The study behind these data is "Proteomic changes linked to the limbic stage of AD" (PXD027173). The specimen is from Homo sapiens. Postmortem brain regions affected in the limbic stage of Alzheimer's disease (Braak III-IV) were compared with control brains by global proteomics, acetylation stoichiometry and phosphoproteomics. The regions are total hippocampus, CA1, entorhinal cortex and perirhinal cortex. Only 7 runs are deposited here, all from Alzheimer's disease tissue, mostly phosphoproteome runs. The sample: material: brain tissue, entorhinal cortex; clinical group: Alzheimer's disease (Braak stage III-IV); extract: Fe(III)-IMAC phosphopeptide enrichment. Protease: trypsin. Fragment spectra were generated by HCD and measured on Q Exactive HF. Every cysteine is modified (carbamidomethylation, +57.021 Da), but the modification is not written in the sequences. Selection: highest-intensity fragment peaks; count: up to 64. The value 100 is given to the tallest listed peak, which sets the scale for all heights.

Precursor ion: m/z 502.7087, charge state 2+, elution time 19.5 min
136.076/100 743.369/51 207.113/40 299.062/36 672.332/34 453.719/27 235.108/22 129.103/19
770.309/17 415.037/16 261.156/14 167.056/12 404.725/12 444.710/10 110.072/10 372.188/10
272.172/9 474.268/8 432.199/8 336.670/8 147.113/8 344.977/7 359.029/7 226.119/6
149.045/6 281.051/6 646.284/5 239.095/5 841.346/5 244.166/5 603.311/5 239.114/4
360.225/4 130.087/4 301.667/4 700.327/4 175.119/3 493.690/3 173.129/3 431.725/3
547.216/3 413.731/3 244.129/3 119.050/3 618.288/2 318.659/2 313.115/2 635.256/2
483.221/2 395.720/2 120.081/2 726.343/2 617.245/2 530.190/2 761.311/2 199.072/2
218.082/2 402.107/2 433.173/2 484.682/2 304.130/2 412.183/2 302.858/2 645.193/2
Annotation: 147.113 [y(1)]; 261.156 [y(2)]; 360.225 [y(3)]; 474.268 [y(4)]; 603.311 [y(5)]; 770.309 [y(6)]; 841.346 [y(7)]; 235.108 [b(2)]; 402.107 [b(3)]; 645.193 [b(5)]; 129.103 [y(1)-H2O]; 130.087 [y(1)-NH3]; 244.129 [y(2)-NH3]; 672.332 [y(6)-H3PO4]; 336.670 [y(6)-H3PO4²⁺]; 743.369 [y(7)-H3PO4]; 372.188 [y(7)-H3PO4²⁺]; 304.130 [b(3)-H3PO4]; 433.173 [b(4)-H3PO4]; 547.216 [b(5)-H3PO4]; 646.284 [b(6)-H3PO4]; 207.113 [a(2)]; 453.719 [parent-H3PO4²⁺]; 136.076 [immonium Y]
Proposed peptides: {"YAS[Phospho]ENVNK": "99%"}
Chemical formula: C39H62N11O18P | Calculated monoisotopic mass: 1003.4012 Da | Mass error: +1.6 ppm | Order not fixed by the main ion series: none